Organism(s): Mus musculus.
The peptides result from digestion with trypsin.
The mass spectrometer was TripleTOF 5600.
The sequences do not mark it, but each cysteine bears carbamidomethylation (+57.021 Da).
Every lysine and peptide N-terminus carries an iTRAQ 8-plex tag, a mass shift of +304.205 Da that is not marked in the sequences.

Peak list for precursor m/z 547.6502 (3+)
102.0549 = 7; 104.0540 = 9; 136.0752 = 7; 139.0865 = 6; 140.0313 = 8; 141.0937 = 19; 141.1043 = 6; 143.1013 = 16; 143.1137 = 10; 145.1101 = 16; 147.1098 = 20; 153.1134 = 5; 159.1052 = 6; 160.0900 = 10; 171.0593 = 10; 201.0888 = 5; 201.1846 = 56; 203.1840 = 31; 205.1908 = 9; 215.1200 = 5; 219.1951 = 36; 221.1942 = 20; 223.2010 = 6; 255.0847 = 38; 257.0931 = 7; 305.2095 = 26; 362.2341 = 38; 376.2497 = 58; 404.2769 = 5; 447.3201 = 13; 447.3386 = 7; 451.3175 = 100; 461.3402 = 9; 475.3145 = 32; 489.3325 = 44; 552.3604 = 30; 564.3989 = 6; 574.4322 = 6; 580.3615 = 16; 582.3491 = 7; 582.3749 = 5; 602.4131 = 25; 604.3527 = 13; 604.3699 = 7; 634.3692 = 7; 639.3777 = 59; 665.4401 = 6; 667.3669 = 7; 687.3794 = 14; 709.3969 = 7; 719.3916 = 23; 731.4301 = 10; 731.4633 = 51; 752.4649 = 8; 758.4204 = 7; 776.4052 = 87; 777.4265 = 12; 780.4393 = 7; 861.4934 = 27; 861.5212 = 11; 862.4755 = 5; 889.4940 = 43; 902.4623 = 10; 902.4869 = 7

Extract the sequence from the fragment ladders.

The precursor appears at m/z 547.6502 with charge 3+; its neutral mass is 1639.929 Da.

For the y series, read from the C-terminus and start from water plus a proton (19.018):
y1 451.3175: +432.2997 = K(+304.21)
y2 582.3491: +131.0316 = M
y3 639.3777: +57.0286 = G
y4 752.4649: +113.0872 = L/I
Gap from the last y ion to MH+: 888.47 = an unassigned stretch

b ions read from the N-terminal end; the starting point is a proton (1.007):
b1 362.2341: +361.2268 = G with the terminal +304.21
b2 475.3145: +113.0804 = L/I
b3 604.3527: +129.0382 = E
b4 719.3916: +115.0389 = D
b5 776.4052: +57.0136 = G
b6 889.4940: +113.0888 = L/I

Calculated mass 1639.943 Da; matched peptide GLEDGLLGMK. Caveat: nothing in these steps tells L from I.

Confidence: almost certain, 99%
Annotated peaks: y1 at 451.3175, b5 at 776.4052, y3 at 639.3777, b6 at 889.4940, b1 at 362.2341, b2 at 475.3145, a6 at 861.4934, tag ion at 305.2095, b4 at 719.3916, b3 at 604.3527, a2 at 447.3201, Imm-M at 104.0540, y4 at 752.4649, Imm-E at 102.0549, y2 at 582.3491
Probably mixed in: ALLEMAEEK (3+, m/z 547.98): b2 at 489.3325, y2 at 580.3615, b3 at 602.4131, y3 at 709.3969, b4 at 731.4633, y4 at 780.4393